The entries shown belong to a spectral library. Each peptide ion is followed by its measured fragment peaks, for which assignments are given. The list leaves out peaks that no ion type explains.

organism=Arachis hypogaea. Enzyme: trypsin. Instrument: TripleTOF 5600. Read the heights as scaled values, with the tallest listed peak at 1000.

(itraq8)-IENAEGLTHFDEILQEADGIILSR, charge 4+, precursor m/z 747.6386
```text
> 1660.7937 1000 = b12
> 658.4139 522 = y6
> 488.3188 491 = y4
> 773.4512 440 = y7
> 1531.7421 359 = b11
> 418.2907 218 = b1
> 1132.6113 196 = b8
> 887.4366 171 = b13++
> 175.1214 160 = y1
> 844.5012 159 = y8
> 375.2352 156 = y3
> 973.5195 154 = y9
> 1269.6559 127 = b9
> 262.1539 123 = y2
> 732.4033 119 = b4
> 1101.5760 118 = y10
> 245.1266 109 = y2-NH3
> 861.4571 102 = b5
> 1031.5699 97 = b7
> 547.3311 92 = b2
> 501.2047 87 = internal THFD
> 1251.6655 87 = b9-H2O
> 661.3948 83 = b3
> 305.2098 79 = intact tag
> 918.4943 78 = b6
> 1114.6252 71 = b8-H2O
> 943.9895 67 = b14++
> 1416.7135 62 = b10
> 244.0933 62 = internal EN
> 400.1616 61 = internal HFD
> 601.3931 54 = y5
```
Probability correct: 0.99

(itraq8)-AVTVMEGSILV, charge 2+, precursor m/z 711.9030
```text
> 1061.5585 1000 = b8-H2O
> 806.4703 491 = b5
> 376.2462 402 = b1
> 475.3152 350 = b2
> 1079.5670 330 = b8
> 231.1712 288 = y2
> 935.5092 226 = b6
> 558.3443 210 = b3-H2O
> 576.3743 206 = b3
> 657.4160 120 = b4-H2O
> 675.4332 116 = b4
> 318.1112 84 = internal MEG
> 305.2128 72 = intact tag
> 992.5367 72 = b7
> 1192.6696 70 = b9
> 1174.6494 64 = b9-H2O
```
Probability correct: 0.99

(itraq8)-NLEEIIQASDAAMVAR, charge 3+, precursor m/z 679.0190
```text
> 790.4154 1000 = b4
> 903.4927 402 = b5
> 419.2557 364 = b1
> 891.4268 326 = y9
> 618.3395 326 = y6
> 661.3745 284 = b3
> 532.3401 243 = b2
> 820.3937 198 = y8
> 1019.4891 156 = y10
> 547.3021 113 = y5
> 733.3670 97 = y7
> 476.2649 87 = y4
> 1002.4704 80 = y10-NH3
> 1016.5974 68 = b6
> 504.3367 58 = a2
> 246.1601 48 = y2
```
Probability correct: 0.99

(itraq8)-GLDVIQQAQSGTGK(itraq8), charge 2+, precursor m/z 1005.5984
```text
> 802.4904 1000 = b5
> 590.3505 709 = b3
> 1058.5992 577 = b7
> 753.4384 429 = y5
> 881.4973 352 = y6
> 689.4174 351 = b4
> 930.5421 325 = b6
> 1321.7124 321 = y10
> 305.2104 297 = intact tag
> 451.3094 295 = y1
> 1257.6985 295 = b9
> 475.3215 266 = b2
> 1208.6754 256 = y9
> 996.5508 251 = precursor-H2O++
> 1129.6718 251 = b8
> 997.0696 244 = precursor-NH3++
> 508.3473 203 = y2
> 1191.6215 182 = y9-NH3
> 1063.5859 162 = y8-NH3
> 609.3809 160 = y3
```
Probability correct: 0.99